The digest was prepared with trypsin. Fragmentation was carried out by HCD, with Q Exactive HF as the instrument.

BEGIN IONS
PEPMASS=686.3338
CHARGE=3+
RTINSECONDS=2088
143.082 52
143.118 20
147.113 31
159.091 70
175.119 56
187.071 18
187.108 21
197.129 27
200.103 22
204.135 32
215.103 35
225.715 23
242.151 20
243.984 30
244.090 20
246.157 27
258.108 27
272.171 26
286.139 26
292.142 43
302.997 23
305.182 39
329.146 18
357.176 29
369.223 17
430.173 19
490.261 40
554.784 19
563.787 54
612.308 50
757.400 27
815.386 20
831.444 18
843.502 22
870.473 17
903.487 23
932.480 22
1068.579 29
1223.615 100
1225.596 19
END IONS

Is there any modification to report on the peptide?
Yes - carbamidomethylation on H10.

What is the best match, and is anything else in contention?
AAVDAGWYPH(cam)TNQVGQTGK
ID confidence: high, 90%

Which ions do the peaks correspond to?
1223.615: y11, 159.091: Imm-W, 563.787: y10^2, 143.082: b2, 612.308: y11^2, 292.142: internal PH(cam), 490.261: y5, 305.182: y3, 215.103: internal VD, 204.135: y2, 147.113: y1, 357.176: b4, 286.139: internal AVD, 932.480: y9, 187.108: y2-NH3, 815.386: y14^2, 242.151: b3, 554.784: y10-H2O^2, 430.173: internal DAGW, 187.071: internal DA